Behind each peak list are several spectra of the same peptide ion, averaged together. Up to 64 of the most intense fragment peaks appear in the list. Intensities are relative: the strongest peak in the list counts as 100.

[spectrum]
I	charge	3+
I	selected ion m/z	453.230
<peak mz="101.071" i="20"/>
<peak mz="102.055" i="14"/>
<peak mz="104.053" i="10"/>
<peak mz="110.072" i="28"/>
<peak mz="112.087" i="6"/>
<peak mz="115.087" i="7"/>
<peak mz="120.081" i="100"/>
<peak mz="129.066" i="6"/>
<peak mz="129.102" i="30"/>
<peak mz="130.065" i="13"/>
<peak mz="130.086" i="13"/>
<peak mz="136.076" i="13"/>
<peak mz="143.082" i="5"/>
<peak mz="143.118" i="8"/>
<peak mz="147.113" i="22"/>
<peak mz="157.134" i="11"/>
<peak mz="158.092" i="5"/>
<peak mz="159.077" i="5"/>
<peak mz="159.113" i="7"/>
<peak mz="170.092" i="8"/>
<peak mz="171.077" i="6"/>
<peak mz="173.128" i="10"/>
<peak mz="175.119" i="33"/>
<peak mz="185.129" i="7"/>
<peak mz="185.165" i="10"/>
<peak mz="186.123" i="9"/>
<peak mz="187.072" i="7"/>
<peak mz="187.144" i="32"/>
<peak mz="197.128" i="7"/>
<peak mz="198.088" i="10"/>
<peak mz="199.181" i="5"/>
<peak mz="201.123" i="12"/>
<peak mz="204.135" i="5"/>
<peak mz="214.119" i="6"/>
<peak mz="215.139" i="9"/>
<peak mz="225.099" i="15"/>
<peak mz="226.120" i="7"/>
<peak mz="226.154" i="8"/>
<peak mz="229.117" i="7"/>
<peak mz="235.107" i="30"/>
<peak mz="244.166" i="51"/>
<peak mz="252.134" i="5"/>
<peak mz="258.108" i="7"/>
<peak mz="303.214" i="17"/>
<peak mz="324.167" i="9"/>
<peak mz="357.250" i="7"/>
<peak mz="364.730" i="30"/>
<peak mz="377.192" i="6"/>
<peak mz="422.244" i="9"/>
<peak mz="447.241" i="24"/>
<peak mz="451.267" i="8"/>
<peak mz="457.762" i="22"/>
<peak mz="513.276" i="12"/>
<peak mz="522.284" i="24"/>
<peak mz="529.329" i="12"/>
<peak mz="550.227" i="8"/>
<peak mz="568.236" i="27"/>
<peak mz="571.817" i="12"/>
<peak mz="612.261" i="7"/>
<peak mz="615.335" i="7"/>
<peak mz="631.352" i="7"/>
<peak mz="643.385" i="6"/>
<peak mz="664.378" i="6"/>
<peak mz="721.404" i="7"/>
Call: HSVEDFNATLPK
Reliability: 0.99
Runners-up: none found
Modified residues: none
Formula: C60H92N16O20
Calculated mass: 1356.6674 Da
Explained intensity: 39%
Backbone bonds with an ion: 7 of 11
Source protein: Oxygen-insensitive NAD(P)H nitroreductase (nfsB, P38489)
Location: 194-205
Fragment assignments: 102.055 [immonium E], 110.072 [immonium H], 120.081 [immonium F], 129.102 [y1-H2O+], 130.086 [y1-NH3+], 147.113 [y1+], 225.099 [b2+], 226.154 [y2-H2O+], 244.166 [y2+], 324.167 [b3+], 357.250 [y3+], 529.329 [y5+], 550.227 [b5-H2O+], 568.236 [b5+]

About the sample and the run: The sample was prepared from Escherichia coli. The data were collected using HCD fragmentation.